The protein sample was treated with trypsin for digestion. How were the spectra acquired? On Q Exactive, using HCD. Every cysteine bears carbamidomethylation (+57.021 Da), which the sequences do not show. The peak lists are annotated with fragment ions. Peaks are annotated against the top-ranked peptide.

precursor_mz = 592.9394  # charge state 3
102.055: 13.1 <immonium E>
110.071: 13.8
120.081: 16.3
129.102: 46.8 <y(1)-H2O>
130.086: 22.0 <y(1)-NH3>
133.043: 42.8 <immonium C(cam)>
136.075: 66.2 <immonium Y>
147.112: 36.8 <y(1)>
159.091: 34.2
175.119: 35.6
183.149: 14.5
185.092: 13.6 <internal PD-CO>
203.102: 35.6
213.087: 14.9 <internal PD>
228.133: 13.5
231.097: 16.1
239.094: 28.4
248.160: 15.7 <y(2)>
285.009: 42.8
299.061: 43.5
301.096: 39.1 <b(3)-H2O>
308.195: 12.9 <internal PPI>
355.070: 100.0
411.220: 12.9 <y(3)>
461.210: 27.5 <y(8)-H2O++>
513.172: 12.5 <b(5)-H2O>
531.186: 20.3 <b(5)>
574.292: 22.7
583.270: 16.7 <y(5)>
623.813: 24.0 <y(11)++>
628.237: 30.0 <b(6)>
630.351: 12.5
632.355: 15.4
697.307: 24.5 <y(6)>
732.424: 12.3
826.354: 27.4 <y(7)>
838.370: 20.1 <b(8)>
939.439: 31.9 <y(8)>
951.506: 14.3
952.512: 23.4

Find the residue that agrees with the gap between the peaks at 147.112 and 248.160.
The match is threonine (T): gap 101.048, residue mass 101.048.

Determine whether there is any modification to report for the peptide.
No modification to report.

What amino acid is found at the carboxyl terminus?
It is lysine (K).

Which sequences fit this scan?
- ASCPDPPIIENGDYTK	secure